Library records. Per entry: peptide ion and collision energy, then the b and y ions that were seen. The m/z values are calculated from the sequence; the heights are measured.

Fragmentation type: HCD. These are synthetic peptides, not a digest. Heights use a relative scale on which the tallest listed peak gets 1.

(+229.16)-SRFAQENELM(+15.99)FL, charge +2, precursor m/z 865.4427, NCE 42
<peaks>
132.102(0.02) = y1,
279.170(0.11) = y2,
317.202(0.02) = b1,
473.303(0.05) = b2,
474.759(0.19) = b6 2+,
531.780(0.40) = b7 2+,
596.301(1.00) = b8 2+,
620.372(0.02) = b3,
652.843(0.24) = b9 2+,
691.409(0.04) = b4,
726.361(0.01) = b10 2+,
819.467(0.03) = b5,
948.510(0.06) = b6,
1062.553(0.08) = b7,
1191.596(0.19) = b8,
1304.680(0.03) = b9
</peaks>

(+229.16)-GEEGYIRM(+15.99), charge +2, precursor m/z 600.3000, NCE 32
<peaks>
166.053(0.17) = y1,
287.192(0.06) = b1,
322.154(0.02) = y2,
416.234(0.21) = b2,
435.238(0.02) = y3,
517.777(1.00) = b7 2+,
545.277(0.39) = b3,
602.298(0.31) = b4,
655.323(0.13) = y5,
765.362(0.65) = b5,
784.366(0.06) = y6,
878.446(0.36) = b6,
913.408(0.02) = y7
</peaks>

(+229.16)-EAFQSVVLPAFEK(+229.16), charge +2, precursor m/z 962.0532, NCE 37
<peaks>
359.213(0.46) = b1,
376.276(0.46) = y1,
430.250(0.46) = b2,
505.318(0.20) = y2,
577.318(0.34) = b3,
652.387(0.21) = y3,
705.377(0.34) = b4,
723.424(0.07) = y4,
792.409(0.43) = b5,
820.477(1.00) = y5,
891.477(0.41) = b6,
933.561(0.26) = y6,
990.546(0.46) = b7,
1032.629(0.15) = y7,
1103.630(0.25) = b8,
1131.698(0.05) = y8,
1218.729(0.08) = y9,
1271.720(0.01) = b10,
1346.788(0.03) = y10,
1493.857(0.02) = y11,
1564.894(0.01) = y12
</peaks>

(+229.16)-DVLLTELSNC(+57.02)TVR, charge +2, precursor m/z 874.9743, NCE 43
<peaks>
175.119(0.31) = y1,
274.187(0.07) = y2,
345.197(1.00) = b1,
375.235(0.06) = y3,
444.266(0.50) = b2,
535.266(0.04) = y4,
557.350(0.42) = b3,
649.309(0.02) = y5,
670.434(0.21) = b4,
736.341(0.04) = y6,
771.481(0.09) = b5,
849.425(0.09) = y7,
900.524(0.14) = b6,
978.467(0.03) = y8,
1013.608(0.03) = b7,
1079.515(0.07) = y9,
1100.640(0.01) = b8,
1192.599(0.05) = y10,
1305.683(0.03) = y11,
1404.752(0.05) = y12
</peaks>

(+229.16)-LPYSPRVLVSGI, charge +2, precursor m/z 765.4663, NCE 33
<peaks>
189.123(0.02) = y2,
276.155(0.03) = y3,
343.254(1.00) = b1,
440.307(0.01) = b2,
472.282(0.04) = b6 2+,
521.816(0.01) = b7 2+,
578.358(0.02) = b8 2+,
594.343(0.02) = y11 2+,
603.370(0.02) = b3,
627.892(0.05) = b9 2+,
671.408(0.03) = b10 2+,
690.402(0.05) = b4,
699.919(0.04) = b11 2+,
840.530(0.03) = y8,
927.562(0.03) = y9,
1090.625(0.02) = y10,
1187.678(0.57) = y11
</peaks>

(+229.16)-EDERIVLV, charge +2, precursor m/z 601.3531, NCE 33
<peaks>
118.086(0.03) = y1,
231.170(0.19) = y2,
359.213(0.08) = b1,
380.195(0.29) = b4 2+,
436.737(0.17) = b5 2+,
474.240(1.00) = b2,
486.272(0.39) = b6 2+,
542.814(0.54) = b7 2+,
599.424(0.12) = y5,
603.282(0.11) = b3,
728.466(0.78) = y6,
843.493(0.07) = y7,
971.536(0.04) = b6
</peaks>